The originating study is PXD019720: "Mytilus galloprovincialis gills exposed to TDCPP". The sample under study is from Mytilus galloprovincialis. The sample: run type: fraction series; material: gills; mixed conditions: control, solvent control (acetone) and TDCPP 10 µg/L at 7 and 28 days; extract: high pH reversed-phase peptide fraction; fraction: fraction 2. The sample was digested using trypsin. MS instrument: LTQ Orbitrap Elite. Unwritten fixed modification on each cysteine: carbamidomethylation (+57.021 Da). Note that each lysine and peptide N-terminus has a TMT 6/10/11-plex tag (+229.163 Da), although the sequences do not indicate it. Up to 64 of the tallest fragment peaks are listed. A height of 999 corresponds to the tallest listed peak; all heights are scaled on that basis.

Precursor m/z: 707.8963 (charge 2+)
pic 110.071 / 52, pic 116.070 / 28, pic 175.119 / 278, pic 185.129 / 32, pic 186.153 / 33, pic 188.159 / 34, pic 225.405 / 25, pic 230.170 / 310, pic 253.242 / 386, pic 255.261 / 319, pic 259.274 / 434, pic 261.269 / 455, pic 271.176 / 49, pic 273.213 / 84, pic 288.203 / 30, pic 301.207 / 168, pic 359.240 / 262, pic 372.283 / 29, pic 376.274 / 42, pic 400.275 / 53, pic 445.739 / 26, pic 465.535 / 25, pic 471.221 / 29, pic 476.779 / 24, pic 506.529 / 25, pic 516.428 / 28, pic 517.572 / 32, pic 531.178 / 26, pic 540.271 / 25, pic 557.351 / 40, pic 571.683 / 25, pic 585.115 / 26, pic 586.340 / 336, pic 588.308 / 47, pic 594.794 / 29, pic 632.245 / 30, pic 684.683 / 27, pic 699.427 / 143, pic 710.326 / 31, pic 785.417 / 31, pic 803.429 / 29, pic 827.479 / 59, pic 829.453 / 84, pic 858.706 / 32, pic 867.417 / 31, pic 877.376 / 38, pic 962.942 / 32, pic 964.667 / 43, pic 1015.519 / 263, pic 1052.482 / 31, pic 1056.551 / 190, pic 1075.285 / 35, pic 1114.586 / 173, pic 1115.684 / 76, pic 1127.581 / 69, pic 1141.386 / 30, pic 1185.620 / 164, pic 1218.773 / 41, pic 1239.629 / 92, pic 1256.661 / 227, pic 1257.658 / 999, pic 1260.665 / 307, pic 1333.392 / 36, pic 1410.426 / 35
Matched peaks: 175.119 -> y1 +R, 288.203 -> y2 +I, 359.240 -> y3 +A, 588.308 -> y5 +ND, 829.453 -> y7 +LQ, 1015.519 -> y9 +GE, 1114.586 -> y10 +V, 301.207 -> b1 +A, 400.275 -> b2 +V, 586.340 -> b4 +GE, 699.427 -> b5 +L, 827.479 -> b6 +Q, 1056.551 -> b8 +ND, 1127.581 -> b9 +A, 271.176 -> y2-NH3, 273.213 -> a1, 372.283 -> a2, 471.221 -> int. LQND, 230.170 -> intact tag
Peptide: AVGELQNDAIR, 99%
PTMs: only the fixed ones; Backbone bonds with an ion: 8 of 10; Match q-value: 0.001; From protein: Dynein heavy chain, axonemal (MGAL_10B063050, A0A8B6DPS1)